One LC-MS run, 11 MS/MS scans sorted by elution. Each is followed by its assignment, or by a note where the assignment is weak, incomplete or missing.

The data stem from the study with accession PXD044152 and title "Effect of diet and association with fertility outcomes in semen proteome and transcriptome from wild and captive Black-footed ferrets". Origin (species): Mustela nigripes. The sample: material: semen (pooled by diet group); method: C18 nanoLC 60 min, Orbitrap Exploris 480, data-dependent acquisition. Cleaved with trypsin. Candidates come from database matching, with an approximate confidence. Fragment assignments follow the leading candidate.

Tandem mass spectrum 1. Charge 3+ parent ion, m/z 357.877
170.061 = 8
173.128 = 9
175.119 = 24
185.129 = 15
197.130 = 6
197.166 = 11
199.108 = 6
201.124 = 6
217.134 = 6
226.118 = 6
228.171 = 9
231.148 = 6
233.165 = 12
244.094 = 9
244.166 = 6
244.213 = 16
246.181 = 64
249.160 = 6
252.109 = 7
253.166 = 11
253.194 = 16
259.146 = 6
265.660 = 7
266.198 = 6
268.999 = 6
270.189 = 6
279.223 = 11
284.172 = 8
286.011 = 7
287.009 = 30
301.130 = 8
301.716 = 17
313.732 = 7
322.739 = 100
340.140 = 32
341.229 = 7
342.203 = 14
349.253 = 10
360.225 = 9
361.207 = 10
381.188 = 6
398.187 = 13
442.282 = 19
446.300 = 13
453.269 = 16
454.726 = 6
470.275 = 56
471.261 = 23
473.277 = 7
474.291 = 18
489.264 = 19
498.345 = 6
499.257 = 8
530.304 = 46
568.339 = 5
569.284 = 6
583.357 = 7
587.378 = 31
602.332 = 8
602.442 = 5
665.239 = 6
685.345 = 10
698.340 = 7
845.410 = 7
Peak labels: y2 at 246.181, y3 at 360.225, y4 at 489.264, b2 at 270.189, b3 at 341.229, b4 at 470.275, b5 at 583.357, y2-H2O at 228.171, y4-H2O at 471.261, b2-NH3 at 253.166
Call: LRAEIENVK, probability 99%
Modifications: none
Explained intensity: 23%
Cleavages seen: 6 of 8
Measured neutral mass: 1070.609 Da
Order not fixed by the main ion series: L1-R2, V8-K9

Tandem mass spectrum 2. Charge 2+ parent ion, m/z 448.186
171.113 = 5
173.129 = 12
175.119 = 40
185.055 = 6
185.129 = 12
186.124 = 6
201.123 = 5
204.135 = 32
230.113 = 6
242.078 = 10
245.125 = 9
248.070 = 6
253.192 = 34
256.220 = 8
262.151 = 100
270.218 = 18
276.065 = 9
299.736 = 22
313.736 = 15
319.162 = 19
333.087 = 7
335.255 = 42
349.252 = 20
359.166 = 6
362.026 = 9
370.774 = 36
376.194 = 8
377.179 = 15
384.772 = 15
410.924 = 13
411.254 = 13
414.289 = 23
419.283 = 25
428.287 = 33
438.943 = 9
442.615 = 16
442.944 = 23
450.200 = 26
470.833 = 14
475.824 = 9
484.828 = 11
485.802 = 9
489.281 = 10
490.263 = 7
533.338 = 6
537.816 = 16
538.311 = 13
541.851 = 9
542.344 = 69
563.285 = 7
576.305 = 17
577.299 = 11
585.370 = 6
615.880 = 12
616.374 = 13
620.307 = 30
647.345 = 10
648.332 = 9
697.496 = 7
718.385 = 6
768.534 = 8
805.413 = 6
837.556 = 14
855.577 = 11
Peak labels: y2 at 204.135, y3 at 319.162, y4 at 450.200, y5 at 563.285, y6 at 620.307, b2 at 276.065, b3 at 333.087, y2-H2O at 186.124, a2 at 248.070
Call: DC(cam)GIMDGK, probability 90%
Modifications: carbamidomethylation on C2
Explained intensity: 13%
Cleavages seen: 5 of 7
Measured neutral mass: 894.357 Da
Order not fixed by the main ion series: D1-C2, G7-K8

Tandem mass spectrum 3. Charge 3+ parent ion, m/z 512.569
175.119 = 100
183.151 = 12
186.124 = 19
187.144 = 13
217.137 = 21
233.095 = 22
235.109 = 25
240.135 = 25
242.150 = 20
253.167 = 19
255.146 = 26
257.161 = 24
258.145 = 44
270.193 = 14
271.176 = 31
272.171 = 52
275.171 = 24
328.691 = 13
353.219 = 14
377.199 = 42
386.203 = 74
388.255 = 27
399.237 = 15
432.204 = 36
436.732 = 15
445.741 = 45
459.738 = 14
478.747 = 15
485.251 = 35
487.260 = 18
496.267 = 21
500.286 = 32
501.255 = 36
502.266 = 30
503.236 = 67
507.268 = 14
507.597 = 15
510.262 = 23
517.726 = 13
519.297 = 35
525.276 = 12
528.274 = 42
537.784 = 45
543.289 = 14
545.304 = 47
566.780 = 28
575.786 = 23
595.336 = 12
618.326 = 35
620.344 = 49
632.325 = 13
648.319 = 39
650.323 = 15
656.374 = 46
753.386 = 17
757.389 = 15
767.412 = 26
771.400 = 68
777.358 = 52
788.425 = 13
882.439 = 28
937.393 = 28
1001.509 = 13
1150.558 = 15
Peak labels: y1 at 175.119, y3 at 485.251, y4 at 648.319, y5 at 777.358, y6 at 937.393, y7++ at 517.726, b2 at 186.124, b5 at 502.266, b3-H2O at 255.146
Call: GKSTQPC(cam)EYYFR, probability 99%
Modifications: carbamidomethylation on C7
Explained intensity: 19%
Cleavages seen: 7 of 11
Measured neutral mass: 1534.685 Da
Order not fixed by the main ion series: G1-K2, S3-Q5, Y10-F11

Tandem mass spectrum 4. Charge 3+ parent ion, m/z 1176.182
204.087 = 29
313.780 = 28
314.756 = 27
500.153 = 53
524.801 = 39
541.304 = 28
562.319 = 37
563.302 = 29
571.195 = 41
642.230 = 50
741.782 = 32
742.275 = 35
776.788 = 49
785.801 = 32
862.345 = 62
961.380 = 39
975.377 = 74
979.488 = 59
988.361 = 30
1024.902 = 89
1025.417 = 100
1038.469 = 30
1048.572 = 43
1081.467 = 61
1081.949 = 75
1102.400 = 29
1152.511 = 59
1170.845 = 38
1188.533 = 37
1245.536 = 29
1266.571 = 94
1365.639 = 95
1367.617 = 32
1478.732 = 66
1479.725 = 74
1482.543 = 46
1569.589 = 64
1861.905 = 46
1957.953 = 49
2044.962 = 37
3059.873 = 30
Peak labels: y5 at 562.319, y9 at 1038.469, y10 at 1152.511, y11 at 1266.571, y12 at 1365.639, y13 at 1478.732, y18 at 1957.953, y18++ at 979.488, y19 at 2044.962, b4 at 500.153, b5 at 571.195, b6 at 642.230, b9 at 988.361, b10 at 1102.400, b13 at 1482.543, b13++ at 741.782, b14 at 1569.589, b16++ at 862.345, b18++ at 975.377, b19++ at 1024.902, b20++ at 1081.467, b14-NH3++ at 776.788, y13 M+1 at 1479.725
Call: C(cam)SHDAAMSQNHQDSPGPEVIVNNQC(cam)STSSLQK, probability 90%
Modifications: carbamidomethylation on C1 and carbamidomethylation on C25
Explained intensity: 64%
Cleavages seen: 15 of 31
Measured neutral mass: 3525.524 Da
Order not fixed by the main ion series: C1-D4, M7-Q9, H11-D13, P15-G16, P17-E18, Q24-T27, S28-K32

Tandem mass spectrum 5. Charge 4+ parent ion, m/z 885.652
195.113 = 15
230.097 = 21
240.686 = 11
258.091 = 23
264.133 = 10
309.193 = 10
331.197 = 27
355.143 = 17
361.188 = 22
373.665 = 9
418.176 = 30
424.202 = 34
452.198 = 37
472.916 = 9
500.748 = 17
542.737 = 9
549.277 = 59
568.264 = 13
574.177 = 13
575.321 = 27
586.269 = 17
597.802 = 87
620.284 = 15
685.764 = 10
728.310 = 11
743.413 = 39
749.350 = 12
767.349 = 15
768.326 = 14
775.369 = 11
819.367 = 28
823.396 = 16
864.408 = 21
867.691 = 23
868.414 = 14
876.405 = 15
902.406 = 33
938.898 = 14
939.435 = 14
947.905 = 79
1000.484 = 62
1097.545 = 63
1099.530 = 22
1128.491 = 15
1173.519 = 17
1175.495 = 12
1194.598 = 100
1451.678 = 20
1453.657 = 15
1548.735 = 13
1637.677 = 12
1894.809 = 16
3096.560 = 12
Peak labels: y3 at 331.197, y5 at 575.321, y7 at 743.413, y9 at 1000.484, y9++ at 500.748, y10 at 1097.545, y10++ at 549.277, y11 at 1194.598, y11++ at 597.802, y13 at 1451.678, y14 at 1548.735, y15++ at 823.396, b3 at 418.176, b5 at 586.269, b12 at 1453.657, b14++ at 819.367, b16 at 1894.809, b16++ at 947.905, b16-H2O++ at 938.898, internal-PP at 195.113, internal-C(cam)P-CO at 230.097, internal-C(cam)P at 258.091, internal-C(cam)PP at 355.143, internal-PPC(cam)P at 452.198, internal-PPPC(cam)PA at 620.284
Call: EKC(cam)PAPQKC(cam)PPC(cam)PSPC(cam)PPPC(cam)PPPC(cam)PAPFPSK, probability 90%
Modifications: carbamidomethylation on C3, carbamidomethylation on C9, carbamidomethylation on C12, carbamidomethylation on C16, carbamidomethylation on C20 and carbamidomethylation on C24
Explained intensity: 67%
Cleavages seen: 13 of 30
Measured neutral mass: 3538.579 Da
Order not fixed by the main ion series: E1-C3, P4-A5, P6-C12, P13-S14, P15-C16, P19-C20, P23-C24, P25-A26, P27-F28, P29-K31

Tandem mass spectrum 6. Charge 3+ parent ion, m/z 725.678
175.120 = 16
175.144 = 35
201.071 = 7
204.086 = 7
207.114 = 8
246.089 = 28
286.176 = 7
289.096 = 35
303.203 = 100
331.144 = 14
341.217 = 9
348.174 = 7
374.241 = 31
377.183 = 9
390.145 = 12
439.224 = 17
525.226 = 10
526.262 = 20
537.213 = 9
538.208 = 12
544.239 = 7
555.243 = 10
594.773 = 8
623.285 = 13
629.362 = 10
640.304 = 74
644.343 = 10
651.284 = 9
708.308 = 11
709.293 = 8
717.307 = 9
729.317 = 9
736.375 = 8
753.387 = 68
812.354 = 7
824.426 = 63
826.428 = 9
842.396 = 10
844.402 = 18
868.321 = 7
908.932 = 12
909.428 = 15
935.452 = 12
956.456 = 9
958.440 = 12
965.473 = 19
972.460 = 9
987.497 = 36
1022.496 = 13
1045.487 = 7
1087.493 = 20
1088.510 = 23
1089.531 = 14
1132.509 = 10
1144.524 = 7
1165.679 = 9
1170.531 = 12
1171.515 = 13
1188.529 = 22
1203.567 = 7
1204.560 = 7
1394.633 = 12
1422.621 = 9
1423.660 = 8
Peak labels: y1 at 175.120, y3 at 439.224, y4 at 526.262, y5 at 640.304, y6 at 753.387, y7 at 824.426, y8 at 987.497, y10 at 1203.567, y15++ at 908.932, y16++ at 965.473, y17++ at 1022.496, b2 at 246.089, b7 at 844.402, b8 at 972.460, b9 at 1087.493, b9++ at 544.239, b10 at 1188.529, b10++ at 594.773, b12 at 1422.621, y5-NH3 at 623.285, y6-NH3 at 736.375, y16-H2O++ at 956.456, b10-H2O at 1170.531, b10-NH3 at 1171.515, a12 at 1394.633, y15++ M+1 at 909.428, y10 M+1 at 1204.560
Call: MNIAREEQDTYAINSYTR, probability 99%
Modifications: none
Explained intensity: 52%
Cleavages seen: 13 of 17
Measured neutral mass: 2174.012 Da
Order not fixed by the main ion series: A4-E7, Y16-T17

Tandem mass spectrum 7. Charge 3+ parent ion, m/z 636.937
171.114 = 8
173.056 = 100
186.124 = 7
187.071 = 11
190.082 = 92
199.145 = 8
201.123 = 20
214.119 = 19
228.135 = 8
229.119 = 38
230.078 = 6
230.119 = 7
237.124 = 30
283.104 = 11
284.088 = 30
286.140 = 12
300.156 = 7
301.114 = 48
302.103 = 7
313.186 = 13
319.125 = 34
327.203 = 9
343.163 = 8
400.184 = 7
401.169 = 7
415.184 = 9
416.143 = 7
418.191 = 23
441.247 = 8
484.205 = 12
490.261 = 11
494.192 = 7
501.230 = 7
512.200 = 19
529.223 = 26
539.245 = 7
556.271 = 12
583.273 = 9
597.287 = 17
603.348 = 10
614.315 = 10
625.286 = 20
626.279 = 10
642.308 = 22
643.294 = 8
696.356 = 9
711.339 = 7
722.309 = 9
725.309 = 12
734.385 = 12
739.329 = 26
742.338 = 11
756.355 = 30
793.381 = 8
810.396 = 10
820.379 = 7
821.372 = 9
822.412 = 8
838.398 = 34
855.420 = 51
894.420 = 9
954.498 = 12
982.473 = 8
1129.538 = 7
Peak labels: y4 at 490.261, y5 at 603.348, y6 at 734.385, y7 at 894.420, y11++ at 722.309, a2 at 237.124
Call: TYSNEC(cam)M(ox)LC(cam)MLTQNK, probability 90%
Modifications: carbamidomethylation on C6, oxidation on M7 and carbamidomethylation on C9
Explained intensity: 8%
Cleavages seen: 5 of 14
Measured neutral mass: 1907.789 Da
Order not fixed by the main ion series: T1-N4, E5-L8, T12-K15

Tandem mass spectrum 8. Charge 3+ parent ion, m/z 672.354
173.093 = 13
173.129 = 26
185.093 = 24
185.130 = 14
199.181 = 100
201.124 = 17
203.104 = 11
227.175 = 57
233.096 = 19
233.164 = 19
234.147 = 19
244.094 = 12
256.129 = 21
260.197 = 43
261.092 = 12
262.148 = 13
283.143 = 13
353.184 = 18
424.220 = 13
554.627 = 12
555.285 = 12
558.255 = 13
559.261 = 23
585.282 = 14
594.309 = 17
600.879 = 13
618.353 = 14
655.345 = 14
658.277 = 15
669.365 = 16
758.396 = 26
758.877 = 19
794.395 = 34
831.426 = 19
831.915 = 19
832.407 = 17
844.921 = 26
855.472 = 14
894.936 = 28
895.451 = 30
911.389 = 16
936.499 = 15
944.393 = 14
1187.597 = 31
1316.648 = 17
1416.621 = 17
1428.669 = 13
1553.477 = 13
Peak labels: y2 at 260.197, y8 at 936.499, y11 at 1187.597, y11++ at 594.309, y12 at 1316.648, y17++ at 894.936, b2 at 227.175, a2 at 199.181
Call: ILTTAAQEGGHYDGVEIIK, probability 90%
Modifications: none
Explained intensity: 31%
Cleavages seen: 5 of 18
Measured neutral mass: 2014.040 Da
Order not fixed by the main ion series: T3-Q7, G9-H11, Y12-I17, I18-K19

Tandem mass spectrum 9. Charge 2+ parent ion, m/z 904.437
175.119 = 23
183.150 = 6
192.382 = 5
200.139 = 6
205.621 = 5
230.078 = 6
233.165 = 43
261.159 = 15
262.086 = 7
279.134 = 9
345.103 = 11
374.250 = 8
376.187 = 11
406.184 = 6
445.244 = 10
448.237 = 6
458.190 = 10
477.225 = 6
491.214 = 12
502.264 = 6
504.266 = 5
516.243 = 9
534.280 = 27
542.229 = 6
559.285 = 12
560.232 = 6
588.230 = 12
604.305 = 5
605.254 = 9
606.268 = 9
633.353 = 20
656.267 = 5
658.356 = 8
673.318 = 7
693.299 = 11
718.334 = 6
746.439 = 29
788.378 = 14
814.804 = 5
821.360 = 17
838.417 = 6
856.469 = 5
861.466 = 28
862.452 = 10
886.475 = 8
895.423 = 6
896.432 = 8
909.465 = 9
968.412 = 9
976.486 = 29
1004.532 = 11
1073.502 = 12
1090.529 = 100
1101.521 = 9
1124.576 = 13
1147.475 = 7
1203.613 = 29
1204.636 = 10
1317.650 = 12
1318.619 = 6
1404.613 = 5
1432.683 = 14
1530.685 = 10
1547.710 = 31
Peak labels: y1 at 175.119, y3 at 374.250, y4 at 534.280, y5 at 633.353, y6 at 746.439, y7 at 861.466, y8 at 976.486, y9 at 1090.529, y10 at 1203.613, y11 at 1317.650, y12 at 1432.683, y13 at 1547.710, b2 at 261.159, b3 at 376.187, b4 at 491.214, b5 at 605.254, b6 at 718.334, y9-NH3 at 1073.502, y13-NH3 at 1530.685, b5-NH3 at 588.230, a2 at 233.165, prec-H2O++ at 895.423, internal-AK at 200.139, internal-DN at 230.078, internal-DDN at 345.103, internal-LDDN at 458.190
Call: FLDDNINDDIVC(cam)AKR, probability 99%
Modifications: carbamidomethylation on C12
Explained intensity: 63%
Cleavages seen: 12 of 14
Measured neutral mass: 1806.859 Da
Order not fixed by the main ion series: F1-L2, A13-K14
Probable second peptide in the scan: TC(cam)ISFNYGGC(cam)AGNNNNFQSEAAC(cam)R/3 at m/z 904.71, with b2 at 262.086, y3 at 406.184, y4 at 477.225, y5 at 606.268, y6 at 693.299, y7 at 821.360

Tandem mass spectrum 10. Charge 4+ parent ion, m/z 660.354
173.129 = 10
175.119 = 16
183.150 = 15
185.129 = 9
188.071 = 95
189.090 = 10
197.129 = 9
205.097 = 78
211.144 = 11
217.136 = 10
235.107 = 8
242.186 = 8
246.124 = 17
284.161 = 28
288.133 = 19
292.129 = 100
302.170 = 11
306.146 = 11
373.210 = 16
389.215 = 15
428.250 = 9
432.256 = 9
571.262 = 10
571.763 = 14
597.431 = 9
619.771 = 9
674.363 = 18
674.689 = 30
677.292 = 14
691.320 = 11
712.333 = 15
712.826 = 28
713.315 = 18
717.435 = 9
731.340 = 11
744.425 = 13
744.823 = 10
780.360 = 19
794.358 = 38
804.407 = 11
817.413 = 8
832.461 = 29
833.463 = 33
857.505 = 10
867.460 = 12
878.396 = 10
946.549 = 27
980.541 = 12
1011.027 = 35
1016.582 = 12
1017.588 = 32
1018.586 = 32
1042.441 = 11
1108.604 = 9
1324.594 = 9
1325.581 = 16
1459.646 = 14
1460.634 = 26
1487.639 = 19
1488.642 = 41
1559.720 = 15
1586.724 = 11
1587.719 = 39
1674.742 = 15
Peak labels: y6 at 744.425, y7 at 857.505, y14++ at 832.461, y17++ at 1011.027, b2 at 242.186
Call: LKASFAPMEDKLNQAHIEVQQLK, probability 60%
Measured neutral mass: 2637.387 Da

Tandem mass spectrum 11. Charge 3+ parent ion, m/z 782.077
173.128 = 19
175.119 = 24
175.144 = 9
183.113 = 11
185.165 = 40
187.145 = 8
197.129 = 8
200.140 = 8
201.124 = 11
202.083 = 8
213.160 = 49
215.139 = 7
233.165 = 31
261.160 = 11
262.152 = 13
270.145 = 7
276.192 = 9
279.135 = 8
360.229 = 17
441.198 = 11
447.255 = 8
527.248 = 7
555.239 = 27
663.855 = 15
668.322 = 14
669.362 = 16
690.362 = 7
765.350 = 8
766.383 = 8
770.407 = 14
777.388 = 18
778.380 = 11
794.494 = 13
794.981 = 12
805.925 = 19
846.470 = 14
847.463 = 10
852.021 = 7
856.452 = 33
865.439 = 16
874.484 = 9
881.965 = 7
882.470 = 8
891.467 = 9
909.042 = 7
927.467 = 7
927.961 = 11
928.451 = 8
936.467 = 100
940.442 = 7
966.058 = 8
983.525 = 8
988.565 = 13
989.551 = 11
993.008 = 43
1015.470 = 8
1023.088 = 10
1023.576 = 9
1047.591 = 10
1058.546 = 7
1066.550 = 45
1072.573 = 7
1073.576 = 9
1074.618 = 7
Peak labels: y1 at 175.119, y7 at 882.470, y11++ at 663.855, y13++ at 770.407, y14++ at 805.925, y15++ at 856.452, y16++ at 936.467, y17++ at 993.008, y18++ at 1066.550, b2 at 213.160, b3 at 360.229, y16-H2O++ at 927.467, y16-NH3++ at 927.961, a2 at 185.165, internal-VT-CO at 173.128, internal-VT-H2O at 183.113, internal-TI-CO at 187.145, internal-TI-H2O at 197.129, internal-VT at 201.124, internal-TI at 215.139, internal-LF-CO at 233.165, internal-LF at 261.160
Call: VLFIC(cam)TANVTETIPEPLRDR, probability 90%
Modifications: carbamidomethylation on C5
Explained intensity: 56%
Cleavages seen: 9 of 19
Measured neutral mass: 2343.209 Da
Order not fixed by the main ion series: V1-L2, N8-V9, T10-I13, P14-D19